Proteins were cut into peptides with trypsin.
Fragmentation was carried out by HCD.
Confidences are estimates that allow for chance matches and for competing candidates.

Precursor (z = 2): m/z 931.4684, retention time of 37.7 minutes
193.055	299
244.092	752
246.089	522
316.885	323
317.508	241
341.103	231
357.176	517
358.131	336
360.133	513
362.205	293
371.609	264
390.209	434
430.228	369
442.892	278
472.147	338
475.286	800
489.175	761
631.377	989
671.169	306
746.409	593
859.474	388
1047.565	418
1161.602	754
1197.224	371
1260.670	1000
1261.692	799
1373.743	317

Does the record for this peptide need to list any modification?
None to report.

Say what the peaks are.
y3 +NTK = 362.205, y4 +L = 475.286, y6 +GV = 631.377, y7 +D = 746.409, y8 +I = 859.474, y10 +ST = 1047.565, y11 +N = 1161.602, y12 +V = 1260.670, y13 +I = 1373.743, b2 +MN = 246.089, b3 +N = 360.133, b4 +E = 489.175, b4-NH3 = 472.147, internal NE = 244.092, internal NEI = 357.176

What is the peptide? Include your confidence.
MNNEIVNSTIDGVLNTK
Posterior probability: 99%

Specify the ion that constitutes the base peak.
For m/z 1260.670, the assignment is y12: the last 12 residues (VNSTIDGVLNTK), charge 1+.

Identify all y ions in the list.
y3, y4, y6, y7, y8, y10, y11, y12 and y13.

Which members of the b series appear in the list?
b2, b3 and b4.

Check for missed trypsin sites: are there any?
No missed sites.